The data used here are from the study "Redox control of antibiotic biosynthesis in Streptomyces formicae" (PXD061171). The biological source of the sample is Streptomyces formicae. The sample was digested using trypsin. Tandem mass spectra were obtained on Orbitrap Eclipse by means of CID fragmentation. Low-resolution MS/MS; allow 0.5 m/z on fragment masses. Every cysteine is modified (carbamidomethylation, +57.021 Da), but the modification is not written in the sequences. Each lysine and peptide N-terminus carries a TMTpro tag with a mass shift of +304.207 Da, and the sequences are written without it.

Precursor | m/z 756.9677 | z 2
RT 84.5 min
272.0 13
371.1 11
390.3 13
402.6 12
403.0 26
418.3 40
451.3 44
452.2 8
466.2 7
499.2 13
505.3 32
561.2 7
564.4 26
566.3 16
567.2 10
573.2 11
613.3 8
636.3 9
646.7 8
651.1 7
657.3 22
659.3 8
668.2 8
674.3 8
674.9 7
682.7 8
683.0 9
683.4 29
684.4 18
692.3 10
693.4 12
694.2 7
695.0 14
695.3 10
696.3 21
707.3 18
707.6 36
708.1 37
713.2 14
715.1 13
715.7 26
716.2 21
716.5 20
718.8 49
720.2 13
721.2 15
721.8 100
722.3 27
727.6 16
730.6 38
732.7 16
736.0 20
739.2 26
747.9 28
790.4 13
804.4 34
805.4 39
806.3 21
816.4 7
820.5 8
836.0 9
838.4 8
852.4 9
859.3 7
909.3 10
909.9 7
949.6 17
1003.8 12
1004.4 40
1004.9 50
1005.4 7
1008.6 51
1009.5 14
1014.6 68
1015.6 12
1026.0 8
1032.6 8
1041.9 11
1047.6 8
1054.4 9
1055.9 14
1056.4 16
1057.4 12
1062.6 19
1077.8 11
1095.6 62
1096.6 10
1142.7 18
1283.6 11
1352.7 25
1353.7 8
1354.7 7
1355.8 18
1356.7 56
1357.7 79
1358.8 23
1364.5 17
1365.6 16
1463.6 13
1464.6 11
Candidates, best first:
1. LSPFAELK (fairly confident, 90%)
PTMs: only the fixed ones
Formula: C59[13C]14H119N11[15N]4O18
Theoretical neutral mass: 1511.9209 Da
Mass error: -0.0 ppm
Matched intensity: 19%
Bond coverage: 5 of 7
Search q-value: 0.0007
Measured neutral mass: 1511.921 Da
Matched peaks: {"451.3": "y1+", "564.4": "y2+", "693.4": "y3+", "1008.6": "y6+", "1095.6": "y7+", "418.3": "b1+", "505.3": "b2+", "820.5": "b5+", "949.6": "b6+", "1062.6": "b7+", "390.3": "a1+", "747.9": "p-H2O++", "452.2": "y1+ iso1", "1009.5": "y6+ iso1", "1096.6": "y7+ iso1"}